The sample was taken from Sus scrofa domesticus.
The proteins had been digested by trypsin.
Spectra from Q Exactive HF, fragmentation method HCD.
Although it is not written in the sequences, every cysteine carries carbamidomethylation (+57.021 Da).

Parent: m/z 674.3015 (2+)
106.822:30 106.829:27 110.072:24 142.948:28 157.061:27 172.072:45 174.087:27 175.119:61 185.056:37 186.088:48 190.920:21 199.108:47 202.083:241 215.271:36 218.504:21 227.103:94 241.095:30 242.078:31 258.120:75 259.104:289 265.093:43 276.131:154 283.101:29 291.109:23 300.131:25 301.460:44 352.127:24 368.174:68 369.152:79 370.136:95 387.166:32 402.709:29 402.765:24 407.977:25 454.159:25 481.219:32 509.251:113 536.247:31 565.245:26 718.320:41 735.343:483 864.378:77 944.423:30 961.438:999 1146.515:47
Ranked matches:
1. SNGQPEPEGNYR | 99%
Modified residues: none
Elemental formula: C55H82N18O22
Calculated mass: 1346.5851 Da
Mass error: +2.5 ppm
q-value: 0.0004
Observed mass: 1346.588 Da
Residues whose order the peaks leave open: S1-N2, P7-E8, G9-Y11
Peaks accounted for:
ion	m/z
y1	175.119
y4	509.251
y6	735.343
y6++	368.174
y7	864.378
y8	961.438
y8++	481.219
y10	1146.515
b2	202.083
b3	259.104
b4	387.166
y6-NH3	718.320
y8-NH3	944.423
y9-H2O++	536.247
y10-NH3++	565.245
b2-NH3	185.056
b3-H2O	241.095
b3-NH3	242.078
b4-H2O	369.152
b4-NH3	370.136
a2	174.087
int. NG	172.072
int. GQ	186.088
int. PE-CO	199.108
int. PE	227.103
int. NGQ	300.131